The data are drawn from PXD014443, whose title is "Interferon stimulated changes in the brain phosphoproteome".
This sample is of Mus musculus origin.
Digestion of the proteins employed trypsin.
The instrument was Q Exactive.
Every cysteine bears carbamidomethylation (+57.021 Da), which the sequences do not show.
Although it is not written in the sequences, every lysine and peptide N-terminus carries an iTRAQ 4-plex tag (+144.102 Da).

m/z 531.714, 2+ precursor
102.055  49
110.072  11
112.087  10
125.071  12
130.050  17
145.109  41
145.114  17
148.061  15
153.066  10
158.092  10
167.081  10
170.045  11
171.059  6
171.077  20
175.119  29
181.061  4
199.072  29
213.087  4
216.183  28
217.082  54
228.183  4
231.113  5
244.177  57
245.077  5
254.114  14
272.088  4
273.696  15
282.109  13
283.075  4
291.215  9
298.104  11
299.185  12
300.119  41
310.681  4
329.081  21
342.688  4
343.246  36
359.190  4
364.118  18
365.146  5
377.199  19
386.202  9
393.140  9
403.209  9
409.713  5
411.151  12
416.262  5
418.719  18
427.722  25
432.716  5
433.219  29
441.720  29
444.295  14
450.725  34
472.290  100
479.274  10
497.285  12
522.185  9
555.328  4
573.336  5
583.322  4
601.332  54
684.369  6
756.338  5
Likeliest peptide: VVEEM[Oxidation]S[Phospho]E 0.99
Formula: C37[13C]3H68N8[15N]O20PS
Explained intensity: 45%
Backbone bonds with an ion: 5 of 6
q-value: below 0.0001
Source protein: H/ACA ribonucleoprotein complex subunit DKC1 (Dkc1, Q9ESX5)
Observed mass: 1061.413 Da
Stretches of unproven order: M5-S6
Assigned peaks:
immonium E 102.055
y1-H2O 130.050
whole tag 145.109
y1 148.061
a1 216.183
y2-H3PO4 217.082
b1 244.177
b2 343.246
y3-H3PO4 364.118
a3 444.295
b3 472.290
a4 573.336
b4-H2O 583.322
b4 601.332
b5-CH4SO 684.369